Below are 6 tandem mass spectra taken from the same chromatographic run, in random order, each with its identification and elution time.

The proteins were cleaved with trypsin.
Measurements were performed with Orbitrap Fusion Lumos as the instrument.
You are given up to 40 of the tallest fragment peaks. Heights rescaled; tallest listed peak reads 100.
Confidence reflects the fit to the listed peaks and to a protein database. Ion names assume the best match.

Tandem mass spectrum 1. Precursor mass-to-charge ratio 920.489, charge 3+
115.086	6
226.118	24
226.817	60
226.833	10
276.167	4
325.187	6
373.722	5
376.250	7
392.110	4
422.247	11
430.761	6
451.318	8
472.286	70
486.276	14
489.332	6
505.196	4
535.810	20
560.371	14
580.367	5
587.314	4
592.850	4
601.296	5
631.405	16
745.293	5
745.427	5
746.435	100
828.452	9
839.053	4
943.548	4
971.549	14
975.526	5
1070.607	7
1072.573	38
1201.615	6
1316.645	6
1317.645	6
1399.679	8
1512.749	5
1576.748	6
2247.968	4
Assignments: y2 at 276.167 | y4 at 472.286 | y5 at 587.314 | y8 at 828.452 | y9 at 975.526 | y10 at 1072.573 | y11 at 1201.615 | y12 at 1316.645 | y14 at 1576.748 | b1 at 376.250 | b2 at 489.332 | b3 at 560.371 | b4 at 631.405 | b5 at 746.435 | b7 at 971.549 | b8 at 1070.607 | y13-CH4SO at 1399.679 | a7 at 943.548 | internal-PQ at 226.118 | internal-PQV at 325.187 | internal-M[Oxidation]DE at 392.110 | internal-LM[Oxidation]DE at 505.196 | internal-PFGALD at 601.296 | y12 iso1 at 1317.645
Call: [TMTpro]-ALAADPQVLLM[Oxidation]DEPFGALDPVTR
Conf.: near certain, 99%
tR = 89.9 min

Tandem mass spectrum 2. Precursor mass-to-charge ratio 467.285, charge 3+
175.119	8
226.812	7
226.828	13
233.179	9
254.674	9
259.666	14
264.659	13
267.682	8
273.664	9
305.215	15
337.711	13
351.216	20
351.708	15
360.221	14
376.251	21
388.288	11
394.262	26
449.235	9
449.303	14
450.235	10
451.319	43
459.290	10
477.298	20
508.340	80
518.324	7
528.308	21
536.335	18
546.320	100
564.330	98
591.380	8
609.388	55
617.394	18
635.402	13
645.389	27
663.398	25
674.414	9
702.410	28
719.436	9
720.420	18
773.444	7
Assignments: y1 at 451.319 | y2 at 508.340 | y2++ at 254.674 | y3 at 609.388 | b1 at 376.251 | b2 at 477.298 | b3 at 564.330 | b4 at 663.398 | y3-H2O at 591.380 | y4-H2O at 719.436 | y4-NH3 at 720.420 | y4-H2O++ at 360.221 | b2-H2O at 459.290 | b3-H2O at 546.320 | b4-H2O at 645.389 | b5-H2O at 773.444 | a2 at 449.303 | a3 at 536.335 | a4 at 635.402 | cleaved tag at 305.215
Call: [TMTpro]-ATSVQTGK[TMTpro]
Conf.: near certain, 99%
tR = 33.7 min

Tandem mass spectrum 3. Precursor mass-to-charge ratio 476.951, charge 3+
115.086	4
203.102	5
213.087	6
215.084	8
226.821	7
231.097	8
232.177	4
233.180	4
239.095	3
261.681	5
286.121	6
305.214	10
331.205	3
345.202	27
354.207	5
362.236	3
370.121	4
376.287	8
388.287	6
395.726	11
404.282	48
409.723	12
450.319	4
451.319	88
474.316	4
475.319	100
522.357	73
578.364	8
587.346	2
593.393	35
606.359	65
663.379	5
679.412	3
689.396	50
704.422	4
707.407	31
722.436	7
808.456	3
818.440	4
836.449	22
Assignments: y1 at 451.319 | y2 at 522.357 | y2++ at 261.681 | y3 at 593.393 | y4 at 722.436 | b1 at 404.282 | b2 at 475.319 | b3 at 606.359 | b4 at 707.407 | b5 at 836.449 | y4-H2O at 704.422 | b4-H2O at 689.396 | b5-H2O at 818.440 | a1 at 376.287 | a3 at 578.364 | a4 at 679.412 | a5 at 808.456 | internal-TE-CO at 203.102 | internal-TE-H2O at 213.087 | internal-TE at 231.097 | cleaved tag at 305.214
Call: [TMTpro]-VAMTEAAK[TMTpro]
Conf.: near certain, 99%
tR = 51.7 min

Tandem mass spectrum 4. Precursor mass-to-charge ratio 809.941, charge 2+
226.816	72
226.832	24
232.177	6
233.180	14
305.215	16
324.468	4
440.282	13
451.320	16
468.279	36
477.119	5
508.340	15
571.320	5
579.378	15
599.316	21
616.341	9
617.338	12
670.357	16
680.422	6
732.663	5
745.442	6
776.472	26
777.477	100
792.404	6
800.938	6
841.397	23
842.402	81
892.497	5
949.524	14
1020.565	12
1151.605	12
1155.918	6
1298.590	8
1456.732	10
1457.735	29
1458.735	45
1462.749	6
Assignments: y1 at 451.320 | y2 at 508.340 | y3 at 579.378 | y4 at 680.422 | y5 at 777.477 | y6 at 892.497 | y7 at 949.524 | y8 at 1020.565 | y9 at 1151.605 | b1 at 468.279 | b2 at 599.316 | b3 at 670.357 | b5 at 842.402 | a1 at 440.282 | a2 at 571.320 | parent-H2O++ at 800.938 | cleaved tag at 305.215
Call: [TMTpro]-YMAGDPTAGK[TMTpro]
Conf.: near certain, 99%
tR = 51.6 min

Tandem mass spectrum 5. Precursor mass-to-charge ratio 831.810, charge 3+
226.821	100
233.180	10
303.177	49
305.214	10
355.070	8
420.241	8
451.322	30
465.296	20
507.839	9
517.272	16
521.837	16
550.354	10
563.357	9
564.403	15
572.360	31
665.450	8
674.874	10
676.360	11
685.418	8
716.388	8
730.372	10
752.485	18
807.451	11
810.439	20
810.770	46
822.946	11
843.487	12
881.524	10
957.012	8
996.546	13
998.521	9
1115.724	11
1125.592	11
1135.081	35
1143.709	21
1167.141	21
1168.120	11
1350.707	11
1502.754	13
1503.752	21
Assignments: y1 at 451.322 | y2 at 564.403 | y3 at 665.450 | y4 at 752.485 | y5 at 881.524 | y6 at 996.546 | y7 at 1125.592 | y9 at 1350.707 | b5++ at 465.296 | b6++ at 521.837 | b7 at 1143.709 | b7++ at 572.360 | b7-H2O++ at 563.357 | a7 at 1115.724 | cleaved tag at 305.214
Call: [TMTpro]-RQVIQLTPQEDESTLK[TMTpro]
Conf.: near certain, 99%
tR = 61.2 min

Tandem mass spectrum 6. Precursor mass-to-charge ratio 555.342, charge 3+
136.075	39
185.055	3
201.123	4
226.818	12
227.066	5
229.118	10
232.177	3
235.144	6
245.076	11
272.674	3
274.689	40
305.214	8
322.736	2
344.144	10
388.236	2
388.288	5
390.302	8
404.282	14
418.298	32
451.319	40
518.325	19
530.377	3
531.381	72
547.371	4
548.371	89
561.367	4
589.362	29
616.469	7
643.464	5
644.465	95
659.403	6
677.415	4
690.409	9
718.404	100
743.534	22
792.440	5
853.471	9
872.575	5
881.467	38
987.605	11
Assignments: y1 at 451.319 | y2 at 548.371 | y2++ at 274.689 | y3 at 677.415 | y4 at 792.440 | b1 at 418.298 | b2 at 531.381 | b3 at 644.465 | b4 at 743.534 | b5 at 872.575 | b6 at 987.605 | y3-H2O at 659.403 | a1 at 390.302 | a3 at 616.469 | internal-VE-CO at 201.123 | internal-ED-H2O at 227.066 | internal-VE at 229.118 | internal-ED at 245.076 | internal-VED at 344.144 | cleaved tag at 305.214
Call: [TMTpro]-ILIVEDEPK[TMTpro]
Conf.: near certain, 99%
tR = 74.4 min